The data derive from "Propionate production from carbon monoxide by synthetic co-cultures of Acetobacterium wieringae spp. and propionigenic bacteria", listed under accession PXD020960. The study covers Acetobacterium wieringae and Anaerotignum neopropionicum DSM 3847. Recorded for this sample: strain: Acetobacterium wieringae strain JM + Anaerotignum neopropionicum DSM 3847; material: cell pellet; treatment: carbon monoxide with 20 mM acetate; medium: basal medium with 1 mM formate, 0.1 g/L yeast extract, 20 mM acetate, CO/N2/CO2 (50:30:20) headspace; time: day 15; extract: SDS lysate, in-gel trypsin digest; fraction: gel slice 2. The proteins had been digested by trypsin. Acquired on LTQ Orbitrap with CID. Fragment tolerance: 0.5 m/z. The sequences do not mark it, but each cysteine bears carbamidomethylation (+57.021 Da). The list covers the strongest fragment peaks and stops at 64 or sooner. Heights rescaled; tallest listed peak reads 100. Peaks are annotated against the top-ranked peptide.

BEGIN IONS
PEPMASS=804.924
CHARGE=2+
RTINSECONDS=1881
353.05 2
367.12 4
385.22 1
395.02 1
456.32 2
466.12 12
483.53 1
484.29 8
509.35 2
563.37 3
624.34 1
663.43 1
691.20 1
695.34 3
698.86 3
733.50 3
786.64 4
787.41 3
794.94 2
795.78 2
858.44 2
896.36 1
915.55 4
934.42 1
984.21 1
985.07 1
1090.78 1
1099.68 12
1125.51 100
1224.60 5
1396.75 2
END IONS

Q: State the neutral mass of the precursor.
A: M = (m/z − 1.00728) × 2 = 1607.833 Da.

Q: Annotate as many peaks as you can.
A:
- 367.12: b4-H2O
- 466.12: b5-H2O
- 484.29: b5
- 509.35: y4
- 624.34: y5
- 695.34: y6
- 698.86: y13++
- 733.50: b8-H2O
- 795.78: parent-H2O++
- 915.55: y8
- 1125.51: y10
- 1224.60: y11

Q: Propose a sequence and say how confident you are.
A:
1. VIATVPIGYADGYNR, 0.99

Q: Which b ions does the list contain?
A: b5.